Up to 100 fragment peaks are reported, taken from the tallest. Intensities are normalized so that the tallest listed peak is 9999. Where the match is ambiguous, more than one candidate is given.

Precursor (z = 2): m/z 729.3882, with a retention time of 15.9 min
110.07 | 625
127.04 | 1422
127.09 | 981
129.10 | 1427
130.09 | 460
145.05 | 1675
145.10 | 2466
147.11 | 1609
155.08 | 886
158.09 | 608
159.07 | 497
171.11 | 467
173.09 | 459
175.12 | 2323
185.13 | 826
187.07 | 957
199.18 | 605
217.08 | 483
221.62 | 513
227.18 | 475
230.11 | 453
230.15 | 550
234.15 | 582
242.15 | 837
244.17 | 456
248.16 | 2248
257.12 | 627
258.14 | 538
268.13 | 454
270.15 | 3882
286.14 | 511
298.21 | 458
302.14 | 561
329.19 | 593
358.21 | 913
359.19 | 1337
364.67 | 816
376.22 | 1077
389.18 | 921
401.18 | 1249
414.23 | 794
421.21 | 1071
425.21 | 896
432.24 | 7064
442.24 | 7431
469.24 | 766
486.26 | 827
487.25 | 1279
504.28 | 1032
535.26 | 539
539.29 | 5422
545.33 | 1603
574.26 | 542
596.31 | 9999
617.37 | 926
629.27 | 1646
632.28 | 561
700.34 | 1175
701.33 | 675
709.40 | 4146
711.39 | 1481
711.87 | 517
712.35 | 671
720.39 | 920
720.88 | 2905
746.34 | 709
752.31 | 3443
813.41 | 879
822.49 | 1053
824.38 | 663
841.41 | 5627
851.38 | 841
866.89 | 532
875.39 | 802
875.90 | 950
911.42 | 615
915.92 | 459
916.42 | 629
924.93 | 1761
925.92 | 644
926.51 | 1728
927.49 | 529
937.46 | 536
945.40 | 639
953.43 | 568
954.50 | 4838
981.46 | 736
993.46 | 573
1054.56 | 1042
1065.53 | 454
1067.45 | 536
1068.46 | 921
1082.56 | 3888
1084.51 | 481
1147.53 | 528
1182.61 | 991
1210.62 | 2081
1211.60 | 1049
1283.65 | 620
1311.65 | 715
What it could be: {"REDNNVLLQQTK": "99%"}
Theoretical neutral mass: 1456.7634 Da | Precursor error: -1.1 ppm | Bonds covered: 8 of 11 | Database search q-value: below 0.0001 | Protein match: Desmoglein 2 (DSG2, A0AAA9RYG1) | Location: 630-641
Marked peaks: 147.11 -> y1, 248.16 -> y2, 376.22 -> y3, 504.28 -> y4, 617.37 -> y5, 401.18 -> b3, 629.27 -> b5, 364.67 -> b6^2, 841.41 -> b7, 421.21 -> b7^2, 954.50 -> b8, 1082.56 -> b9, 1210.62 -> b10, 1311.65 -> b11, 129.10 -> y1-H2O, 130.09 -> y1-NH3, 230.15 -> y2-H2O, 358.21 -> y3-H2O, 359.19 -> y3-NH3, 486.26 -> y4-H2O, 487.25 -> y4-NH3, 1283.65 -> y11-H2O, 824.38 -> b7-NH3, 937.46 -> b8-NH3, 469.24 -> b8-NH3^2, 1065.53 -> b9-NH3, 926.51 -> a8, 1054.56 -> a9, 1182.61 -> a10, 720.39 -> precursor-H2O^2, 720.88 -> precursor-NH3^2
Likely also present: AGNEKEEGETADTVGC[Carbamidomethyl]C[Carbamidomethyl]SLR, 3+, precursor 728.32. Ions: 175.12 -> y1, 535.26 -> y4, 752.31 -> y6, 851.38 -> y7, 1067.45 -> y9

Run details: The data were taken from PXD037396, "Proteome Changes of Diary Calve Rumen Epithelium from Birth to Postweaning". Sample source (organism): Bos taurus. Sample details: strain: Holstein; material: rumen epithelium. Digestion protease: trypsin. Data were collected with HCD fragmentation on Q Exactive HF.